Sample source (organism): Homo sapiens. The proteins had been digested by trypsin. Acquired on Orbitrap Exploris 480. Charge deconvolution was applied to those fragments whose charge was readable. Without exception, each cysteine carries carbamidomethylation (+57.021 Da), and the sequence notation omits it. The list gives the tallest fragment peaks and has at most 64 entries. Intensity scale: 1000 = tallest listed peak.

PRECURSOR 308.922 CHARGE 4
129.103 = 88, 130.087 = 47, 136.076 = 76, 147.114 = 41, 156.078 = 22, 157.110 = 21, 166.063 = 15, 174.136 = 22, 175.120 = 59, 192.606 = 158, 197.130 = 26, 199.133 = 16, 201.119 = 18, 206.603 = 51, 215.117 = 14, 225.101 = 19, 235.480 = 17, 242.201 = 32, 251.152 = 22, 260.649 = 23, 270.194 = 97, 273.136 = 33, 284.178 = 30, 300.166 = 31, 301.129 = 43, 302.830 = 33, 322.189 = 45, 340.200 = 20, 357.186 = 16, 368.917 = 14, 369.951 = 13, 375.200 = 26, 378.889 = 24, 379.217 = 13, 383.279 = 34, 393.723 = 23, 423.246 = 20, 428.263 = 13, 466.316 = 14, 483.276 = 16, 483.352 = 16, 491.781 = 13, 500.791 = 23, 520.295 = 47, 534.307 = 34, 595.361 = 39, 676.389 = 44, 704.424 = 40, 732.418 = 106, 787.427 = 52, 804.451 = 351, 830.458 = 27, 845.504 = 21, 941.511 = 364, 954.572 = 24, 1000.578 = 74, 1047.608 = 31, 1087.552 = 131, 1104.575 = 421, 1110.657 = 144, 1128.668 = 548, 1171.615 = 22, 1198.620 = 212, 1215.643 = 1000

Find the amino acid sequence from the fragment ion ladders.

The precursor at m/z 308.922, charge 4+, has a neutral mass of 1231.659 Da.

With water plus a proton (19.018) as the starting point, the y ladder from the C-terminus reads:
y1 175.120: +156.102 = R
y2 322.189: +147.069 = F
y4 520.295: +198.106 = possibly P + T
y5 676.389: +156.094 = R
y6 804.451: +128.062 = Q
y7 941.511: +137.060 = H
y8 1104.575: +163.064 = Y
Step from the final y ion to the whole peptide (MH+): 128.09 = K

Sequence with mass gaps: KYHQR(198.106 Da)FR.

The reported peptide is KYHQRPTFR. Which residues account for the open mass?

The gap of 198.106 is PT, calculated 198.100.
Calculated mass 1231.657 Da; observed 1231.659 Da.

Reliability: 99%
Fragment ions: y8 1104.575, y7 941.511, y6 804.451, y8-NH3 1087.552, imm(Y) 136.076, y1 175.120, y6-NH3 787.427, b3-NH3²⁺ 206.603, y4 520.295, y2 322.189, y5 676.389, y6-H2O²⁺ 393.723, y4²⁺ 260.649, y1-H2O 157.110, b3²⁺ 215.117